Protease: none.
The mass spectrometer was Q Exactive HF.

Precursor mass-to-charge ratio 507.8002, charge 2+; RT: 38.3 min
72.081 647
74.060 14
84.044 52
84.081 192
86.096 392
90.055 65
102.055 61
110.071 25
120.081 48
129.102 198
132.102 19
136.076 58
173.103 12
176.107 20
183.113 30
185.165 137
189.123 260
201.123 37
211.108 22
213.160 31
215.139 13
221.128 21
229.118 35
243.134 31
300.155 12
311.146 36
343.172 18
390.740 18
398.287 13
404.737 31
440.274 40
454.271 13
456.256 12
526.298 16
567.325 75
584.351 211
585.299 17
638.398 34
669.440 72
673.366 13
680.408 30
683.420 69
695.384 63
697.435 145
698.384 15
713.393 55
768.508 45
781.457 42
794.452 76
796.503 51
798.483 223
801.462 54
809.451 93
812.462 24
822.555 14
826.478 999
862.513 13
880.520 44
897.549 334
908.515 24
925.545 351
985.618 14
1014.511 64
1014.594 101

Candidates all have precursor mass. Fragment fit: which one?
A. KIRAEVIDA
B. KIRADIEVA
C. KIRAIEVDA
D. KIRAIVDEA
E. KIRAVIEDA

The peptide is KIRADIEVA (B). b and y ions matched: 4 for A, 7 for B, 3 for C, 4 for D and 3 for E.

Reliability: 99%
Matched peaks: 90.055 y1 +A | 189.123 y2 +V | 398.287 b3 +KIR | 584.351 b5 +AD | 697.435 b6 +I | 826.478 b7 +E | 925.545 b8 +V | 300.155 y3-H2O | 567.325 b5-NH3 | 680.408 b6-NH3 | 809.451 b7-NH3 | 404.737 b7-H2O^2+ | 908.515 b8-NH3 | 454.271 b8-H2O^2+ | 669.440 a6 | 798.483 a7 | 897.549 a8 | 1014.594 parent | 201.123 internal DI-CO | 215.139 internal IE-CO | 229.118 internal DI | 243.134 internal IE | 343.172 internal RAD | 456.256 internal IRAD | 72.081 immonium V | 84.044 immonium E-H2O | 84.081 immonium K-NH3 | 86.096 immonium L/I | 102.055 immonium E